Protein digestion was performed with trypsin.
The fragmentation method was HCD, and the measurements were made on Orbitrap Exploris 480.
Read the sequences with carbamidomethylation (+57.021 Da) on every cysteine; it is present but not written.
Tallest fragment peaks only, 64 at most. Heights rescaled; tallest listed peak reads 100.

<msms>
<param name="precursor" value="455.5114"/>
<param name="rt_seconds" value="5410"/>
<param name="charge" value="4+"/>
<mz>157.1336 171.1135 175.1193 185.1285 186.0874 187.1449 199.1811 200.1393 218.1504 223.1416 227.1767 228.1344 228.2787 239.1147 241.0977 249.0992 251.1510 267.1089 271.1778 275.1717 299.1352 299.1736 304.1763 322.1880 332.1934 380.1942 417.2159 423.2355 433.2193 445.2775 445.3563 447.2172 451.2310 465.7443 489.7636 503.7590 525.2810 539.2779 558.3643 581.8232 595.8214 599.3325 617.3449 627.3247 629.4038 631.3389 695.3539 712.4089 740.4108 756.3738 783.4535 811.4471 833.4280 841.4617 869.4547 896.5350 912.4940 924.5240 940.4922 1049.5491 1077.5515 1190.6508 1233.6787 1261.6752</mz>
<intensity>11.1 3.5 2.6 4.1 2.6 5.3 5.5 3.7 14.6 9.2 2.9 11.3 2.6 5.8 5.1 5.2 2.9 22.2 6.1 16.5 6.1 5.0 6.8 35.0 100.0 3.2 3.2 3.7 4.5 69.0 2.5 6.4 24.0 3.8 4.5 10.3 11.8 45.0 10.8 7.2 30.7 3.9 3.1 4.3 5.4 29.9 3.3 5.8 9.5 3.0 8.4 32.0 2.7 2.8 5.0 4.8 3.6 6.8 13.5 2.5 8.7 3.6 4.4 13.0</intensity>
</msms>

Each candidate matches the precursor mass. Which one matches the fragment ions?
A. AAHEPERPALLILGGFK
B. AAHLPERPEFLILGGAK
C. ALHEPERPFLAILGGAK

Answer C: ALHEPERPFLAILGGAK. Match counts for b and y ions: 0 for A, 8 for B and 18 for C.

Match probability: 99%
Fragment assignments: 332.1934 -> y4 | 445.2775 -> y5 | 539.2779 -> b9^2 | 322.1880 -> b3 | 595.8214 -> b10^2 | 631.3389 -> b11^2 | 451.2310 -> b4 | 267.1089 -> HE internal | 275.1717 -> y3 | 218.1504 -> y2 | 1261.6752 -> b11 | 228.1344 -> LGG internal | 157.1336 -> a2 | 558.3643 -> y6 | 740.4108 -> PERPFL internal | 223.1416 -> y5^2 | 1077.5515 -> b9 | 304.1763 -> b3-H2O | 239.1147 -> HE-CO internal | 199.1811 -> IL-CO internal | 629.4038 -> y7 | 249.0992 -> HE-H2O internal | 299.1736 -> LGGA internal | 433.2193 -> b4-H2O | 1233.6787 -> a11 | 627.3247 -> PERPF internal | 185.1285 -> b2 | 465.7443 -> b8^2 | 423.2355 -> a4 | 200.1393 -> y2-H2O | 171.1135 -> LG internal | 417.2159 -> b7^2 | 380.1942 -> LHE internal | 227.1767 -> IL internal | 251.1510 -> LH internal | 833.4280 -> b7 | 186.0874 -> GGA internal | 1049.5491 -> a9